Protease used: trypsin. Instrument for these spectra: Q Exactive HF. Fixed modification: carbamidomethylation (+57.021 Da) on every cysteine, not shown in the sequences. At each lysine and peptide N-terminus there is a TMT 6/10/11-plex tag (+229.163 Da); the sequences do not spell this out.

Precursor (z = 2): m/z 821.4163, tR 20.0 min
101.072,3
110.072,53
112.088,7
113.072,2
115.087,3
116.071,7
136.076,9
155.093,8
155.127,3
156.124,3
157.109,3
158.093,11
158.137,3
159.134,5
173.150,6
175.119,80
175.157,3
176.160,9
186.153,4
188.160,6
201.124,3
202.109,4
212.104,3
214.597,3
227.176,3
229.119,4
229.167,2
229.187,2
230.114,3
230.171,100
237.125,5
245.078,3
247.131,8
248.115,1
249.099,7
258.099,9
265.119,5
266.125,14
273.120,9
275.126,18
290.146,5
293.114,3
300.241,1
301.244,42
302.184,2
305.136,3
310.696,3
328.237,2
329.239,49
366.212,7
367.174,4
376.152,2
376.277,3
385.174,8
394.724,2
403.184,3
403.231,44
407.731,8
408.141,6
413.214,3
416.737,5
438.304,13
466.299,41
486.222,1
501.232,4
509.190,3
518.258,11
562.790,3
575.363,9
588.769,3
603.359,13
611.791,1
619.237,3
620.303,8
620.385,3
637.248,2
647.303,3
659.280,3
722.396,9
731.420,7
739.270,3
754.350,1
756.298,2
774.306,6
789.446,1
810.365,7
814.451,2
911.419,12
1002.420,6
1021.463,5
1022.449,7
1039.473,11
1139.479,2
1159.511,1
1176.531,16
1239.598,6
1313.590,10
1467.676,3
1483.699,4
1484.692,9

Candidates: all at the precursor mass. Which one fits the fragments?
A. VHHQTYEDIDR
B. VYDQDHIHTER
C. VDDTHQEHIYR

Candidate A: VHHQTYEDIDR. Matched b and y ion counts: 19 for A, 4 for B and 3 for C.

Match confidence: 0.99
Annotated peaks: y1+ 175.119, y2+ 290.146, y3+ 403.231, y4+ 518.258, y5+ 647.303, y6+ 810.365, y7+ 911.419, y8+ 1039.473, y9+ 1176.531, y9++ 588.769, y10+ 1313.590, b1+ 329.239, b2+ 466.299, b3+ 603.359, b4+ 731.420, b5++ 416.737, b7++ 562.790, b8+ 1239.598, b8++ 620.303, y1-H2O+ 157.109, y1-NH3+ 158.093, y2-NH3+ 273.120, y4-NH3+ 501.232, y8-H2O+ 1021.463, y8-NH3+ 1022.449, y9-NH3+ 1159.511, b5-H2O+ 814.451, b5-H2O++ 407.731, b8-NH3++ 611.791, a1+ 301.244, a2+ 438.304, a3+ 575.363, internal DI-CO 201.124, internal QT-H2O 212.104, internal DI 229.119, internal QT 230.114, internal TY-CO 237.125, internal ED 245.078, internal HH-CO 247.131, internal TY 265.119, internal HQ 266.125, internal HH 275.126, internal YE 293.114, internal HQT 367.174, internal HHQ 403.184, internal YED 408.141, internal TYED 509.190, Q immonium 101.072, H immonium 110.072, R-NH3 immonium 112.088, Y immonium 136.076, intact tag 230.171